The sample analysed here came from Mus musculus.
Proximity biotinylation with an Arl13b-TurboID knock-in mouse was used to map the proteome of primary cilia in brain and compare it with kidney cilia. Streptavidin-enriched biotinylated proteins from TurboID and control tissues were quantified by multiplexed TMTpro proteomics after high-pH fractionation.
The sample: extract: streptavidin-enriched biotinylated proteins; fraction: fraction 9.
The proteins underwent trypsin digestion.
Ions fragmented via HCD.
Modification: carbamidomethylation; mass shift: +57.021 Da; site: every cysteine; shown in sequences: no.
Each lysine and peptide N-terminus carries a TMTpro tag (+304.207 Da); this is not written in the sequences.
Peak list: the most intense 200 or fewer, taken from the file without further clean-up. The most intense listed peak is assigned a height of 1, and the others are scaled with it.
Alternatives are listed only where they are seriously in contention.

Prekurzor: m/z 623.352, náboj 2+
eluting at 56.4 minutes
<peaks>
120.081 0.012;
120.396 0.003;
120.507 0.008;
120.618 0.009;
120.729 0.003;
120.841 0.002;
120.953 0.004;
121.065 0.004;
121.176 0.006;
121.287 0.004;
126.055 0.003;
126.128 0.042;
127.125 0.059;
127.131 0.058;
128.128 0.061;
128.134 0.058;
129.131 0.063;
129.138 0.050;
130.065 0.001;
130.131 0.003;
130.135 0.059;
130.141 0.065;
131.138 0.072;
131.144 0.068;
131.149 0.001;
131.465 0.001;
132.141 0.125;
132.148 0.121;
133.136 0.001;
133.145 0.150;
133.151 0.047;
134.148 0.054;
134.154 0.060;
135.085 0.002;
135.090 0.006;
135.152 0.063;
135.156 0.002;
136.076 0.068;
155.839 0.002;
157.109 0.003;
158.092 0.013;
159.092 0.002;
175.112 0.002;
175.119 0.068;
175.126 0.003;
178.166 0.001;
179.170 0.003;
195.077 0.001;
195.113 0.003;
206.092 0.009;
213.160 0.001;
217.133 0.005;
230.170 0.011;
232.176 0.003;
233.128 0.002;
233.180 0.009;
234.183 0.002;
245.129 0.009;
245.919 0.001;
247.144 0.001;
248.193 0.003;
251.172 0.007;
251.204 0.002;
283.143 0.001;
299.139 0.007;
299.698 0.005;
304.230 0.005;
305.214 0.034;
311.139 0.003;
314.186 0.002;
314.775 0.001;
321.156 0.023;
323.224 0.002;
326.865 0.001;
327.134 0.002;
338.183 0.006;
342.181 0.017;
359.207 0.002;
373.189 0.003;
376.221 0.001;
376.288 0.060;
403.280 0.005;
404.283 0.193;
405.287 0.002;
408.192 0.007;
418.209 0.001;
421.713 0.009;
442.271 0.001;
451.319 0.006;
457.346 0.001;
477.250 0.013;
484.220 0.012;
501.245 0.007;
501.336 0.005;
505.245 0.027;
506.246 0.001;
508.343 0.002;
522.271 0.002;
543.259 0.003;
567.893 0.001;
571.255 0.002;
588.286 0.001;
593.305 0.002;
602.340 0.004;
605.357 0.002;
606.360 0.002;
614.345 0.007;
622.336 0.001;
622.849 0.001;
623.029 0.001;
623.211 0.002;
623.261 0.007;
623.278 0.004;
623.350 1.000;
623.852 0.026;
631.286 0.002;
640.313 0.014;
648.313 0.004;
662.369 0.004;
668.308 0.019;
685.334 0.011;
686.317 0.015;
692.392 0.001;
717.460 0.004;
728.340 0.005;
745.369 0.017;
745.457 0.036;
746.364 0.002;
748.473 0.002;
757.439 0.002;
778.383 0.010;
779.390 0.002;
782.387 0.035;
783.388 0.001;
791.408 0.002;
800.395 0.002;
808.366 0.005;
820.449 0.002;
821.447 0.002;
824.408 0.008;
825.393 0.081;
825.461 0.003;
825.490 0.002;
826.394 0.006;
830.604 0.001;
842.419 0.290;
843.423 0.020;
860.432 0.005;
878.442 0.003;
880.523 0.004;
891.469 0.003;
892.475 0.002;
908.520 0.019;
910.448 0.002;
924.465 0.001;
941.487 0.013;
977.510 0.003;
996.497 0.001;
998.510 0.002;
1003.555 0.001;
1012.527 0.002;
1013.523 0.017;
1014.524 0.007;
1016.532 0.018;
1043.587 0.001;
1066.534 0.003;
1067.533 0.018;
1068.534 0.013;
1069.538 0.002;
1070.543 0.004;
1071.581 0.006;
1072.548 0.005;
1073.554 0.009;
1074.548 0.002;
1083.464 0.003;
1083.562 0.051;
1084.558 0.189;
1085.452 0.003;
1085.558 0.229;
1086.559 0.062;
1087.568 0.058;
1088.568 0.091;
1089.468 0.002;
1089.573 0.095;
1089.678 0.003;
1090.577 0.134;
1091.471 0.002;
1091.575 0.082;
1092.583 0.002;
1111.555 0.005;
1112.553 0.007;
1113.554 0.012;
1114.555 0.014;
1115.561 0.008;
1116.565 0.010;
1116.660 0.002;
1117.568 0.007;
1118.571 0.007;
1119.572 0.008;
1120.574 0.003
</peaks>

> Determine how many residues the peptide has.
Peptide length = 7 residues.

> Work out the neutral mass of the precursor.
Mass (neutral) 1244.689 Da, computed as (m/z − 1.00728) × 2.

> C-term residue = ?
Arginine [R].

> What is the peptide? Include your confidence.
VPPFYYR (99%)

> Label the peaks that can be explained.
120.081 [Imm-F], 126.128 [tag reporter], 127.125 [tag reporter], 127.131 [tag reporter], 128.128 [tag reporter], 128.134 [tag reporter], 129.131 [tag reporter], 129.138 [tag reporter], 130.131 [tag reporter], 130.135 [tag reporter], 130.141 [tag reporter], 131.138 [tag reporter], 131.144 [tag reporter], 131.149 [tag reporter], 132.141 [tag reporter], 132.148 [tag reporter], 133.145 [tag reporter], 133.151 [tag reporter], 134.148 [tag reporter], 134.154 [tag reporter], 135.152 [tag reporter], 135.156 [tag reporter], 136.076 [Imm-Y], 157.109 [y1-H2O], 158.092 [y1-NH3], 175.119 [y1], 195.113 [internal PP], 217.133 [internal PF-CO], 245.129 [internal PF], 283.143 [internal FY-CO], 299.139 [internal YY-CO], 305.214 [cleaved tag], 311.139 [internal FY], 321.156 [y2-NH3], 327.134 [internal YY], 338.183 [y2], 342.181 [internal PPF], 373.189 [y5(2+)], 376.288 [a1], 404.283 [b1], 405.287 [b1 M+1], 408.192 [internal PFY], 421.713 [y6(2+)], 484.220 [y3-NH3], 501.245 [y3], 501.336 [b2], 505.245 [internal PPFY], 506.246 [internal PPFY M+1], 571.255 [internal PFYY], 614.345 [precursor-H2O(2+)], 623.350 [precursor(2+)], 623.852 [precursor(2+) M+1], 631.286 [y4-NH3], 648.313 [y4], 668.308 [internal PPFYY], 717.460 [a4], 728.340 [y5-NH3], 745.369 [y5], 745.457 [b4], 825.393 [y6-NH3], 826.394 [y6-NH3 M+1], 842.419 [y6], 843.423 [y6 M+1], 880.523 [a5], 908.520 [b5], 1043.587 [a6], 1071.581 [b6]

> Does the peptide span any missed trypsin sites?
No missed sites.

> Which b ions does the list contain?
b1, b2, b4, b5 and b6.